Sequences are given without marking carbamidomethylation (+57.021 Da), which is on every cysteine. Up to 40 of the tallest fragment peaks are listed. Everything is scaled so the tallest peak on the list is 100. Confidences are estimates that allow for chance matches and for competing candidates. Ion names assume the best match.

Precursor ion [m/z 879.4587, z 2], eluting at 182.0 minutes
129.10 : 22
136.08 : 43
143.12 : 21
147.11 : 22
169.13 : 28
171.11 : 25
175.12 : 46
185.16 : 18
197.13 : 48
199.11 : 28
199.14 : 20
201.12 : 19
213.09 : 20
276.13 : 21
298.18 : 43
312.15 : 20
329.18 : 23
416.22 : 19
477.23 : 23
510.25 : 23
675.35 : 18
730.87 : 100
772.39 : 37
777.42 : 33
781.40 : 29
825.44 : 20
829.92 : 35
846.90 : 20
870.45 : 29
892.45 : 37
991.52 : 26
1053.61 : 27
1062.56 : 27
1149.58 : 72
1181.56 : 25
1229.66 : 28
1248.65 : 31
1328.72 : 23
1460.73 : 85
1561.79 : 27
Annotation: 175.12 is y1 +R; 416.22 is y4 +GPS; 777.42 is y7 +LTF; 892.45 is y8 +D; 991.52 is y9 +V; 1062.56 is y10 +A; 1149.58 is y11 +S; 1248.65 is y12 +V; 1460.73 is y14 +PN(deam); 730.87 is y14^2+; 1561.79 is y15 +T; 781.40 is y15^2+; 829.92 is y16^2+ +P; 197.13 is b2 +VP; 298.18 is b3 +T; 510.25 is b5 +PN(deam); 772.39 is y15-18^2+; 169.13 is a2; 870.45 is prec-18^2+; 143.12 is AV-28 internal; 171.11 is AV internal; 199.11 is PT internal; 213.09 is PN(deam) internal; 312.15 is PN(deam)V internal; 477.23 is DLTF internal
Candidates, best first:
- VPTPN(deam)VSAVDLTFGPSR (very high, 98%)
Modified residues: deamidation on N5
Calculated mass: 1756.8996 Da
Share of listed intensity explained: 72%
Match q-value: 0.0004

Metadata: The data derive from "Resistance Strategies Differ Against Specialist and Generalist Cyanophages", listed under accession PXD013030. Sample conditions: organism: Synechococcus; treatment: cyanophage infection. Proteins were cut into peptides with trypsin. MS/MS on Q Exactive, fragmentation by HCD.